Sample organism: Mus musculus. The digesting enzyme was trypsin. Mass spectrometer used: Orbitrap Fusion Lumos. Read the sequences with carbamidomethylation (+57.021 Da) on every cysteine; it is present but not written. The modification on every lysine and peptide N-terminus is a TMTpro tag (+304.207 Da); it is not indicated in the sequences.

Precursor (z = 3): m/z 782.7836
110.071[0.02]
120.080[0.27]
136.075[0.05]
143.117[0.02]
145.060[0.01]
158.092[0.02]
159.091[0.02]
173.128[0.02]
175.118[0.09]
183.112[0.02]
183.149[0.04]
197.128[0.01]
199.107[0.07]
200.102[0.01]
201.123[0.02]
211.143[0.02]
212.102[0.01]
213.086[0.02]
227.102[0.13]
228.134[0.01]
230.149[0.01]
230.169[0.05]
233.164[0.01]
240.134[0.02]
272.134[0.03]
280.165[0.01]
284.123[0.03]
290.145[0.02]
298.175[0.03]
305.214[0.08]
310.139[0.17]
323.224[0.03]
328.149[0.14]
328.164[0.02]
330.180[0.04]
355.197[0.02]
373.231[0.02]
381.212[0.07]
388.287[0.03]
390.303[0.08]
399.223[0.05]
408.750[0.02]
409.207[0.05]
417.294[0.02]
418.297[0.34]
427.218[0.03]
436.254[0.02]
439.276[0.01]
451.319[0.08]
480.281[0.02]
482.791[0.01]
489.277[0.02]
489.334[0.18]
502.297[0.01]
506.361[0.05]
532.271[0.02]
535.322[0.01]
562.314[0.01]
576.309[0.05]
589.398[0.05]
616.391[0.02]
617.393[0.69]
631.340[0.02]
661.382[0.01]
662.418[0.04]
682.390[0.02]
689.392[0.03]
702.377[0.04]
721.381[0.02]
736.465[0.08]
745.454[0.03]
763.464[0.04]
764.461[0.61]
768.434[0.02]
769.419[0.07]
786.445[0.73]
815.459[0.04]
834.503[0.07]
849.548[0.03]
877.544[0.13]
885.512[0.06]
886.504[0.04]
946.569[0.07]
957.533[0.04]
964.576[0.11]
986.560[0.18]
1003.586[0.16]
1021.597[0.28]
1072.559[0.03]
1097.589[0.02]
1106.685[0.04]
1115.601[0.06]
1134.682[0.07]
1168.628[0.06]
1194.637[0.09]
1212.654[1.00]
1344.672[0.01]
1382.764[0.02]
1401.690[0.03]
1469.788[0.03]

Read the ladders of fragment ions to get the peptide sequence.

The precursor ion (m/z 782.7836, charge 3+) has a neutral mass of 2345.329 Da.

y ions in order from the C-terminus, measured from water plus a proton (19.018):
y1 175.118: +156.100 = R
y(n) 489.277: +314.159 = an unread stretch
y(n) 576.309: +87.032 = S
y(n) 689.392: +113.083 = L/I
y(n) 786.445: +97.053 = P
y(n) 885.512: +99.067 = V
y(n) 986.560: +101.048 = T
y(n) 1115.601: +129.041 = E
y(n) 1212.654: +97.053 = P
y(n) 1382.764: +170.110 = possibly A + V, or G + L/I (order not shown)
y(n) 1469.788: +87.024 = S
How far from the last y ion to MH+? 876.55 = an unread stretch

Starting from a proton (1.007), the b series reads from the N-terminus:
b1 418.297: +417.290 = L/I with the terminal +304.21
b2 489.334: +71.037 = A
b3 617.393: +128.059 = Q
b4 764.461: +147.068 = F
b5 877.544: +113.083 = L/I
b6 964.576: +87.032 = S
b7 1021.597: +57.021 = G
b8 1134.682: +113.085 = L/I

Sequence with mass gaps: LAQFLSGLPETVPLS[314.159 Da]R. I and L are not distinguished.

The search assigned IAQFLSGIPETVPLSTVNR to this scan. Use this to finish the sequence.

TVN accounts for the 314.159 gap (calc. 314.159).
The whole peptide comes to 2345.328 Da, against 2345.329 measured.

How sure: 99%
What each peak is: [(120.080, "Imm-F"), (145.060, "internal-SG"), (158.092, "y1-NH3"), (173.128, "internal-LS-CO"), (175.118, "y1"), (183.112, "internal-LS-H2O"), (183.149, "internal-IP-CO"), (197.128, "internal-VP"), (199.107, "internal-PE-CO"), (200.102, "internal-AQ"), (201.123, "internal-LS"), (211.143, "internal-IP"), (227.102, "internal-PE"), (272.134, "y2-NH3"), (280.165, "internal-TVP-H2O"), (298.175, "internal-TVP"), (305.214, "whole tag"), (310.139, "internal-PET-H2O"), (328.149, "internal-PET"), (355.197, "internal-SGIP"), (390.303, "a1"), (399.223, "internal-PLST"), (418.297, "b1"), (427.218, "internal-PETV"), (489.277, "y4"), (489.334, "b2"), (576.309, "y5"), (589.398, "a3"), (617.393, "b3"), (689.392, "y6"), (736.465, "a4"), (764.461, "b4"), (768.434, "y7-H2O"), (769.419, "y7-NH3"), (786.445, "y7"), (849.548, "a5"), (877.544, "b5"), (885.512, "y8"), (946.569, "b6-H2O"), (964.576, "b6"), (986.560, "y9"), (1003.586, "b7-H2O"), (1021.597, "b7"), (1097.589, "y10-H2O"), (1106.685, "a8"), (1115.601, "y10"), (1134.682, "b8"), (1194.637, "y11-H2O"), (1212.654, "y11"), (1382.764, "y13"), (1469.788, "y14")]